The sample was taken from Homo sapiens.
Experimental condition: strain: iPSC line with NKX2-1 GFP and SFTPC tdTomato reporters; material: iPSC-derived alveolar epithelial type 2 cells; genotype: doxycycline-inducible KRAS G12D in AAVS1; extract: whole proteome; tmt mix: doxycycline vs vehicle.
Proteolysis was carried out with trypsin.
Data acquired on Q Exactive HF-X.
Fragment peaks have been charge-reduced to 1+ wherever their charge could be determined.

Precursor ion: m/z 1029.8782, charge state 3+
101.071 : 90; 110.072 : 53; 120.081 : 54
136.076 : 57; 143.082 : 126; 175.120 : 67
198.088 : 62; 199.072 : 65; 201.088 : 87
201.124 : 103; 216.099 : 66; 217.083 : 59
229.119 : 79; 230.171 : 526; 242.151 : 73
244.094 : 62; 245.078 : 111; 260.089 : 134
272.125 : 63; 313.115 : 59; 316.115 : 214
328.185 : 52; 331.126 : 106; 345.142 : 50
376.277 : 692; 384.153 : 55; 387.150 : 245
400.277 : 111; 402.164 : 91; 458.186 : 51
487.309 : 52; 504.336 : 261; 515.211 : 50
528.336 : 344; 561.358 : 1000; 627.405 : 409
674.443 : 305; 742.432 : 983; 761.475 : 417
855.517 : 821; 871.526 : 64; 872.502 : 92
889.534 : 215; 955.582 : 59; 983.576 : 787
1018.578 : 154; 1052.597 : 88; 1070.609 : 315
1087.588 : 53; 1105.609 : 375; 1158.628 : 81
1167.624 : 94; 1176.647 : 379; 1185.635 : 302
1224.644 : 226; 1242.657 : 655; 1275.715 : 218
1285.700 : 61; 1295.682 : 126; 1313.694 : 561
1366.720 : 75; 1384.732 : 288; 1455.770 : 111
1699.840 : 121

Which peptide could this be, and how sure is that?
[TMT6plex]-GLQVDLQSDGAAAEDIVASEQSLGQK[TMT6plex] [99%]

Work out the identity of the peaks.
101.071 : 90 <immonium Q>; 110.072 : 53 <n/a>; 120.081 : 54 <n/a>
136.076 : 57 <n/a>; 143.082 : 126 <internal-AA>; 175.120 : 67 <n/a>
198.088 : 62 <internal-QS-H2O>; 199.072 : 65 <internal-SE-H2O>; 201.088 : 87 <internal-AE>
201.124 : 103 <internal-SL>; 216.099 : 66 <internal-QS>; 217.083 : 59 <internal-SE>
229.119 : 79 <internal-DL>; 230.171 : 526 <intact tag>; 242.151 : 73 <internal-LQ>
244.094 : 62 <internal-DGA>; 245.078 : 111 <internal-ED>; 260.089 : 134 <internal-SDG>
272.125 : 63 <internal-AAE>; 313.115 : 59 <internal-QSD-H2O>; 316.115 : 214 <internal-AED>
328.185 : 52 <internal-VDL>; 331.126 : 106 <internal-QSD>; 345.142 : 50 <internal-SEQ>
376.277 : 692 <y1+>; 384.153 : 55 <n/a>; 387.150 : 245 <internal-AAED>
400.277 : 111 <b2+>; 402.164 : 91 <n/a>; 458.186 : 51 <n/a>
487.309 : 52 <y2-NH3+>; 504.336 : 261 <y2+>; 515.211 : 50 <n/a>
528.336 : 344 <b3+>; 561.358 : 1000 <y3+>; 627.405 : 409 <b4+>
674.443 : 305 <y4+>; 742.432 : 983 <b5+>; 761.475 : 417 <y5+>
855.517 : 821 <b6+>; 871.526 : 64 <y6-H2O+>; 872.502 : 92 <y6-NH3+>
889.534 : 215 <y6+>; 955.582 : 59 <a7+>; 983.576 : 787 <b7+>
1018.578 : 154 <y7+>; 1052.597 : 88 <b8-H2O+>; 1070.609 : 315 <b8+>
1087.588 : 53 <n/a>; 1105.609 : 375 <y8+>; 1158.628 : 81 <y9-H2O+>
1167.624 : 94 <b9-H2O+>; 1176.647 : 379 <y9+>; 1185.635 : 302 <b9+>
1224.644 : 226 <b10-H2O+>; 1242.657 : 655 <b10+>; 1275.715 : 218 <y10+>
1285.700 : 61 <a11+>; 1295.682 : 126 <b11-H2O+>; 1313.694 : 561 <b11+>
1366.720 : 75 <b12-H2O+>; 1384.732 : 288 <b12+>; 1455.770 : 111 <b13+>
1699.840 : 121 <b15+>

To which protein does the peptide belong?
DNA replication licensing factor MCM4 (MCM4, P33991), residues 124 to 149.

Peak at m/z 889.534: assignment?
The ion y6+ accounts for m/z 889.534: the last 6 residues (QSLGQK), charge 1+.